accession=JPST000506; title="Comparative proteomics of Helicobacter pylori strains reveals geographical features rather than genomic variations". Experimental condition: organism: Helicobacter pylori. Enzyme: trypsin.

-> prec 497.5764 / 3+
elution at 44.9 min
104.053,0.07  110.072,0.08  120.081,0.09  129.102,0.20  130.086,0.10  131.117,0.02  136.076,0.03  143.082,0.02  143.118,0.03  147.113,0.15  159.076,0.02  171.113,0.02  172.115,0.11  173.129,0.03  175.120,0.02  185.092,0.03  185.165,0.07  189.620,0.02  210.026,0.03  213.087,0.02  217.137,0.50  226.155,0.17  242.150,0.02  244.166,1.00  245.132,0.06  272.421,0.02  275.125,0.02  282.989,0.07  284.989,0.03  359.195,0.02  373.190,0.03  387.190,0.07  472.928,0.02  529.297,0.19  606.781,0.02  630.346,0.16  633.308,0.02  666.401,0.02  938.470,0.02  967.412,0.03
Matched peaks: 147.113 = y1, 244.166 = y2, 359.195 = y3, 529.297 = y5, 630.346 = y6, 245.132 = b2, 373.190 = b3, 129.102 = y1-H2O, 130.086 = y1-NH3, 226.155 = y2-H2O, 217.137 = a2, 143.118 = GL-CO internal, 159.076 = TG internal, 171.113 = GL internal, 185.092 = DP-CO internal, 213.087 = DP internal, 242.150 = LQ internal, 387.190 = TGLD internal, 104.053 = imm(M)
ID: MLQTGDNTTGLDPK
Est. probability: 99%
Modified residues: none
Elemental formula: C61H103N17O24S
Theoretical neutral mass: 1489.7083 Da
Error: -0.6 ppm
Matched intensity: 79%
Backbone bonds with an ion: 7 of 13